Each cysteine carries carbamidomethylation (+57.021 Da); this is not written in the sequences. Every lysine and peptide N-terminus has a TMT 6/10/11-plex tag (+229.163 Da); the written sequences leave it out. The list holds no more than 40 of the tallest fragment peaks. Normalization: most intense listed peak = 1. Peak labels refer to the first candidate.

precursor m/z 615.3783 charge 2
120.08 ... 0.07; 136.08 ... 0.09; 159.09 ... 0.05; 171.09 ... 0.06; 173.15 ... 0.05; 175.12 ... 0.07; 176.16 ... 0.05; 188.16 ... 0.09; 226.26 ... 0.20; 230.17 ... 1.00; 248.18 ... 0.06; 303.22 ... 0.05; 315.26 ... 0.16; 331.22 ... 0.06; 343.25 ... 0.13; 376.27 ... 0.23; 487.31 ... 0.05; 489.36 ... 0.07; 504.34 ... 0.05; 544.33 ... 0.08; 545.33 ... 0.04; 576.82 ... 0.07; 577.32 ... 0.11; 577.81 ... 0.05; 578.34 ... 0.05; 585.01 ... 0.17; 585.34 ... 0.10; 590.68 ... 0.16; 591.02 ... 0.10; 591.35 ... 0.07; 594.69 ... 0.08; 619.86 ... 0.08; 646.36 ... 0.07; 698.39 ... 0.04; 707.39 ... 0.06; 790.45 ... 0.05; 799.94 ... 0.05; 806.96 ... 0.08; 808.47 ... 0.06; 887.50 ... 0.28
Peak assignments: 230.17 (intact tag) | 315.26 (a1) | 343.25 (b1) | 376.27 (y1) | 489.36 (y2) | 790.45 (y5) | 887.50 (y6)
Sequence: IPGDELK
Conf.: 0.90
Calculated mass: 1228.7433 Da
Matched intensity: 43%
Cleavages seen: 4 of 6
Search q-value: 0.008
From protein: E3 ubiquitin-protein ligase HERC2 (HERC2, O95714)
Residues: 3682-3688
Species: Homo sapiens
Order not fixed by the main ion series: G3-E5

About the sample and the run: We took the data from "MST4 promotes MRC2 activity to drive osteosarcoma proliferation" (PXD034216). The sample originates from Homo sapiens. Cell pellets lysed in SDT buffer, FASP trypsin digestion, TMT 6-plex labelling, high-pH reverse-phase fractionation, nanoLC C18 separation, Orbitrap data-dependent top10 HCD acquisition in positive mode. Digest: trypsin. Instrument = Orbitrap Fusion; fragmentation = HCD.